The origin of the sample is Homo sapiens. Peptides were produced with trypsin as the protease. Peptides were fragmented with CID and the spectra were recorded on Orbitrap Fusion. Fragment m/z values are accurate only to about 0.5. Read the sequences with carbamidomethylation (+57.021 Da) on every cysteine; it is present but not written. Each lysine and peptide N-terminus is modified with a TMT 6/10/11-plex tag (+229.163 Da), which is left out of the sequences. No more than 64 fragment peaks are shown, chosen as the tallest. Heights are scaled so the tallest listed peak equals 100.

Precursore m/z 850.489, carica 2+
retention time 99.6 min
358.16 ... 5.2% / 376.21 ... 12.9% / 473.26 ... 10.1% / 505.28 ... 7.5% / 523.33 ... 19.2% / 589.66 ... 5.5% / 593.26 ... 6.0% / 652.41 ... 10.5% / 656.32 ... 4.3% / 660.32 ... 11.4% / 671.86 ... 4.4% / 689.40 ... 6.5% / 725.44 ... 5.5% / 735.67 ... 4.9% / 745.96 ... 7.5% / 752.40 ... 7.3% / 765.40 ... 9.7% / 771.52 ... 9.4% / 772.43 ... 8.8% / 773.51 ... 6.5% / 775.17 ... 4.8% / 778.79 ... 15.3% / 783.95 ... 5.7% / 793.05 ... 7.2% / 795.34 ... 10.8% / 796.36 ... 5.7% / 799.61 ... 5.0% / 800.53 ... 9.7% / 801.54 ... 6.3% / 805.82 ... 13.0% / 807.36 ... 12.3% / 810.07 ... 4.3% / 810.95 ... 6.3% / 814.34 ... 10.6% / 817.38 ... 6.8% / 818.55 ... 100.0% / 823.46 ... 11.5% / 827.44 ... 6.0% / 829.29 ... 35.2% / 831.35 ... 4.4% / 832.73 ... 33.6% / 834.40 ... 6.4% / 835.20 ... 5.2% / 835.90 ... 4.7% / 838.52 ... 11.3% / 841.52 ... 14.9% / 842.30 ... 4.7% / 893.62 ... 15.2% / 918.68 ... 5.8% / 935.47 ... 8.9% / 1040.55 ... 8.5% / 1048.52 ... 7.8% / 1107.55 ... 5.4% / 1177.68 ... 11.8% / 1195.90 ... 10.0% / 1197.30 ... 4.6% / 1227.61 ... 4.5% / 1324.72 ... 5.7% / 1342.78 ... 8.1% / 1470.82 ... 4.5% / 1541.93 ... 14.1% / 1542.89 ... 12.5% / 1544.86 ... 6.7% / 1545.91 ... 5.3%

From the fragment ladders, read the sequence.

The precursor has m/z 850.489 and charge 2+, which gives a neutral mass of 1698.963 Da.

With water plus a proton (19.018) as the starting point, the y ladder from the C-terminus reads:
y1 376.21: +357.19 = K(+229.16)
y2 523.33: +147.12 = F
y3 660.32: +136.99 = H
y4 807.36: +147.04 = F
y5 935.47: +128.11 = Q
y6 1048.52: +113.05 = L/I
y7 1195.90: +147.38 = F
y8 1342.78: +146.88 = F
Between the last y ion and the whole peptide (MH+): 357.19 = Q with the terminal +229.16

b-ion series, N-terminus onward, starting at 1.007 (a proton):
b(n) 652.41: +651.40 = a gap, left open
b(n) 765.40: +112.99 = L/I
b(n) 893.62: +128.22 = Q
b(n) 1040.55: +146.93 = F
b(n) 1177.68: +137.13 = H
b(n) 1324.72: +147.04 = F
Remainder from the last b ion to MH+ minus water: 357.24 = K(+229.16)

Assigned peptide QFFLQFHFK, theoretical mass 1698.965 Da. The mass differences alone cannot distinguish L from I.

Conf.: firm, 99%
Peak annotations: y1+ = 376.21, y2+ = 523.33, y3+ = 660.32, y4+ = 807.36, y5+ = 935.47, y6+ = 1048.52, y7+ = 1195.90, y8+ = 1342.78, y8++ = 671.86, b3+ = 652.41, b4+ = 765.40, b5+ = 893.62, b6+ = 1040.55, b7+ = 1177.68, b8+ = 1324.72, precursor-H2O++ = 841.52